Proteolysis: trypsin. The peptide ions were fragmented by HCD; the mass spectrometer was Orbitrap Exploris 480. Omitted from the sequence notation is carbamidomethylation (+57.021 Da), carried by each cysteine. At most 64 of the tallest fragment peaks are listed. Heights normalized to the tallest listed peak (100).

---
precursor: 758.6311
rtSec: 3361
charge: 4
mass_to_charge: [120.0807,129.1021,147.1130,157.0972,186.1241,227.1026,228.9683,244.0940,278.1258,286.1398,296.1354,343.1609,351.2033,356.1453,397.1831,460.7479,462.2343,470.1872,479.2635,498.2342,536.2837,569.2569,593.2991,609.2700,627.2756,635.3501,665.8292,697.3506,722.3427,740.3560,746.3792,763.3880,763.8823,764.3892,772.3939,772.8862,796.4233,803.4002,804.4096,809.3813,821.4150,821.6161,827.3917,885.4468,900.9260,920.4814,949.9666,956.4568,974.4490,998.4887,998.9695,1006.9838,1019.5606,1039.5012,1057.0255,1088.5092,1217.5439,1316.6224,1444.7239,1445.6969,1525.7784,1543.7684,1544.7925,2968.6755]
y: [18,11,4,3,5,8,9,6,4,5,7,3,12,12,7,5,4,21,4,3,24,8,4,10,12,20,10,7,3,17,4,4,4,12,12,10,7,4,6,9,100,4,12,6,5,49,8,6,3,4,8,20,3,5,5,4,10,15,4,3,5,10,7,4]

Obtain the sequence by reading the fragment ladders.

The precursor ion (m/z 758.6311, charge 4+) has a neutral mass of 3030.495 Da.

The y-ion series, read from the C-terminus, with a start of 19.018 (water plus a proton):
y1 147.1130: +128.0952 = K
y3 351.2033: +204.0903 = maybe F + G; order not shown
y4 479.2635: +128.0602 = Q
y5 536.2837: +57.0202 = G
y6 635.3501: +99.0664 = V
y7 764.3892: +129.0391 = E
y8 821.4150: +57.0258 = G
y9 920.4814: +99.0664 = V
y10 1019.5606: +99.0792 = V
Step from the final y ion to the whole peptide (MH+): 2011.94 = residues left unassigned

b ions: N-terminus first, starting mass one proton (1.007):
b ion 296.1354: +295.1281 = residues left unassigned
b ion 397.1831: +101.0477 = T
b ion 498.2342: +101.0511 = T
b ion 627.2756: +129.0414 = E
b ion 740.3560: +113.0804 = L/I
b ion 827.3917: +87.0357 = S
b ion 974.4490: +147.0573 = F
b ion 1088.5092: +114.0602 = N
b ion 1217.5439: +129.0347 = E
b ion 1316.6224: +99.0785 = V
b ion 1444.7239: +128.1015 = K

Across the two ladders, b 1444.7239 to the complement of y 1019.5606: 568.23 = residues left unassigned

Sequence with mass gaps: {295.1281}TTELSFNEVK{568.23}VVGEVGQ{204.0903}K. L = Leu or Ile.

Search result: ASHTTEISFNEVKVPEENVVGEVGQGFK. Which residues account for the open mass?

Gap 295.1281 -> ASH (295.128)
Gap 568.23 -> VPEEN (568.249)
Gap 204.0903 -> GF (204.090)
The whole peptide comes to 3030.493 Da, against 3030.495 measured.

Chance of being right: 99%
Interpreted peaks:
120.0807 → imm(F)
129.1021 → y1-H2O
147.1130 → y1
157.0972 → VG internal
227.1026 → PE internal
244.0940 → NE internal
278.1258 → b3-H2O
286.1398 → VGE internal
296.1354 → b3
343.1609 → NEV internal
351.2033 → y3
356.1453 → PEE internal
397.1831 → b4
460.7479 → y9^2
462.2343 → y4-NH3
470.1872 → PEEN internal
479.2635 → y4
498.2342 → b5
536.2837 → y5
569.2569 → PEENV internal
609.2700 → b11^2
627.2756 → b6
635.3501 → y6
722.3427 → b7-H2O
740.3560 → b7
746.3792 → y7-H2O
763.3880 → b14-H2O^2
763.8823 → b14-NH3^2
764.3892 → y7
772.3939 → b14^2
803.4002 → y8-H2O
809.3813 → b8-H2O
821.4150 → y8
827.3917 → b8
885.4468 → b16^2
920.4814 → y9
949.9666 → b17^2
956.4568 → b9-H2O
974.4490 → b9
1006.9838 → b18^2
1019.5606 → y10
1088.5092 → b10
1217.5439 → b11
1316.6224 → b12
1444.7239 → b13
1525.7784 → b14-H2O
1543.7684 → b14